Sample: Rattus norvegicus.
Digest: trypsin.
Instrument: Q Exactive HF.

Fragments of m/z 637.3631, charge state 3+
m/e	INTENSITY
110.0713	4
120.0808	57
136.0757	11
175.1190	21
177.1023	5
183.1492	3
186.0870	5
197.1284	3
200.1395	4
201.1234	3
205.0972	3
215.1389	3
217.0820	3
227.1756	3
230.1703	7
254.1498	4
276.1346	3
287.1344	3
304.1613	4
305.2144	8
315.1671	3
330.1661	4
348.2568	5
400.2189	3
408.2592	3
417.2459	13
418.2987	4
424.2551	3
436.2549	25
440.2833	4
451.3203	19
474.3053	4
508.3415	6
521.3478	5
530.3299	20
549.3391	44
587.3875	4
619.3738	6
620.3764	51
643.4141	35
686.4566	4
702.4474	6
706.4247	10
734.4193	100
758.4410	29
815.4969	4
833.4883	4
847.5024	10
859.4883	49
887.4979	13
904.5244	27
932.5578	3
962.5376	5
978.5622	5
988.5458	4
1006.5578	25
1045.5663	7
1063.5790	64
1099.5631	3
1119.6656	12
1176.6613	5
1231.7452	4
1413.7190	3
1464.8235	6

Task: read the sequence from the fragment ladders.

The 3+ precursor at m/z 637.3631 corresponds to a neutral mass of 1909.067 Da.

Reading the y ions from the C-terminus, with water plus a proton (19.018) as the start:
y1 175.1190: +156.1012 = R
y2 304.1613: +129.0423 = E
y3 417.2459: +113.0846 = L/I
y4 530.3299: +113.0840 = L/I
y5 643.4141: +113.0842 = L/I
y6 758.4410: +115.0269 = D
y7 859.4883: +101.0473 = T
y8 1006.5578: +147.0695 = F
y9 1063.5790: +57.0212 = G
y10 1176.6613: +113.0823 = L/I
How far from the last y ion to MH+? 733.41 = unidentified residues

b-ion series, N-terminus onward, starting at 1.007 (a proton):
b1 436.2549: +435.2476 = M with the terminal +304.21
b2 549.3391: +113.0842 = L/I
b3 620.3764: +71.0373 = A
b4 734.4193: +114.0429 = N
b5 847.5024: +113.0831 = L/I
b6 904.5244: +57.0220 = G

For the matched peptide, (+304.21)-MLANLGFTDILLER, the calculated mass is 1909.067 Da. The ladders do not distinguish L from I.

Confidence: 0.99
Annotation:
ion	m/z
F immonium	120.0808
y1	175.1190
int GF-CO	177.1023
int AN	186.0870
int GF	205.0972
int TD	217.0820
int IL	227.1756
y2-NH3	287.1344
y2	304.1613
tag ion	305.2144
int TDI	330.1661
y3-NH3	400.2189
a1	408.2592
y3	417.2459
b1	436.2549
a2	521.3478
y4	530.3299
b2	549.3391
b3	620.3764
y5	643.4141
a4	706.4247
b4	734.4193
y6	758.4410
b5	847.5024
y7	859.4883
b6-NH3	887.4979
b6	904.5244
y8-H2O	988.5458
y8	1006.5578
y9-H2O	1045.5663
y9	1063.5790
y10	1176.6613